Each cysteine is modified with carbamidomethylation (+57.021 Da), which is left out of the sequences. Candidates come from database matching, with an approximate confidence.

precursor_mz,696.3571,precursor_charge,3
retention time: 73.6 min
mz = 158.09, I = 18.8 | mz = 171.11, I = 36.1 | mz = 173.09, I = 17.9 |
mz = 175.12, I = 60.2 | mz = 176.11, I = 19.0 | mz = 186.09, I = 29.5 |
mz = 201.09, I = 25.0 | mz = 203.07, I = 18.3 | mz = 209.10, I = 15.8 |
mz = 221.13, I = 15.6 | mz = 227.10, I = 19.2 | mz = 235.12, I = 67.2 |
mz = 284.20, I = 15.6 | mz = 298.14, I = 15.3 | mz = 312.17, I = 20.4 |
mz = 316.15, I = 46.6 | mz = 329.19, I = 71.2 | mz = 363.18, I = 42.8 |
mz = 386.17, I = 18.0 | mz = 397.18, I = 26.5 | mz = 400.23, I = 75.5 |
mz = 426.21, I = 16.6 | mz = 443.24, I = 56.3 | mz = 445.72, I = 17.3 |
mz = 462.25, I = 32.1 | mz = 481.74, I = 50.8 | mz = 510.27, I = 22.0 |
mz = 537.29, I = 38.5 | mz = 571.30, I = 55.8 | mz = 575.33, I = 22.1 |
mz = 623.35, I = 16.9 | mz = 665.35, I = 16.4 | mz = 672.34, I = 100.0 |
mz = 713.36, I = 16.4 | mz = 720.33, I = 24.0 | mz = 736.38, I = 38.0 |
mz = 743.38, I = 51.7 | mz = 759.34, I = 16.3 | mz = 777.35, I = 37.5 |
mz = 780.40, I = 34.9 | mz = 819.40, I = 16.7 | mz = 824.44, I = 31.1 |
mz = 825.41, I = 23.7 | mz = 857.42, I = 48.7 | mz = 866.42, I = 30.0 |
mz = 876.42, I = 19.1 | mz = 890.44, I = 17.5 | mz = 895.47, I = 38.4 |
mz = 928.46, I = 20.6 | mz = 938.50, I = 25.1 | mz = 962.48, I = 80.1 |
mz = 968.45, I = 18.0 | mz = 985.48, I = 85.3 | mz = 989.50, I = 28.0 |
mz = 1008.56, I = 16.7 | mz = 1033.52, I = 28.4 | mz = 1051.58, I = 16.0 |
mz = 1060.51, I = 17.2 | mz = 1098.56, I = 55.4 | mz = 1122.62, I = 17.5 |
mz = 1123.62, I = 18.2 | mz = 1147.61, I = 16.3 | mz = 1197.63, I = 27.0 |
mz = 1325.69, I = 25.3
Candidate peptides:
1. LGIEDPHQVLGANATQNPGR | almost certain
Mods: none | Intensity explained: 54% | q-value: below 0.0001 | From protein: DnaJ domain protein (SPO2850, Q5LPJ8) | Precursor neutral mass: 2086.049 Da | Order not shown by the fragments: L1-G2, E4-D5, P6-H7, P18-G19
Annotated peaks:
mz,ion
158.09,y1-17
171.11,b2
173.09,internal AT
175.12,y1
186.09,internal AN
235.12,internal PH
284.20,b3
312.17,y3-17
329.19,y3
363.18,internal PHQ
397.18,internal QNPG
426.21,y4-17
443.24,y4
445.72,b8(2+)
462.25,internal PHQV
571.30,y5
575.33,internal PHQVL
672.34,y6
743.38,y7
780.40,y15(2+)
857.42,y8
890.44,b8
928.46,y9
968.45,y10-17
985.48,y10
989.50,b9
1098.56,y11
1197.63,y12
1325.69,y13
Looks chimeric with: SDLISTHALLAPEAQHPQR, charge 3, m/z 695.37; its peaks: b2 203.07, b3 316.15, y3 400.23, y4 537.29, y5 665.35, y6 736.38, b8 825.41, b9 938.50, y8 962.48, y9 1033.52, b10 1051.58

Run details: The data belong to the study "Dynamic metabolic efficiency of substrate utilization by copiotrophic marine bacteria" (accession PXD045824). The study covers Alteromonas macleodii and Ruegeria pomeroyi DSS-3. Sample conditions: strain: DSS-3; material: cells; medium: glucose + acetate. Enzymatic digestion was performed using trypsin. Source instrument: Orbitrap Fusion.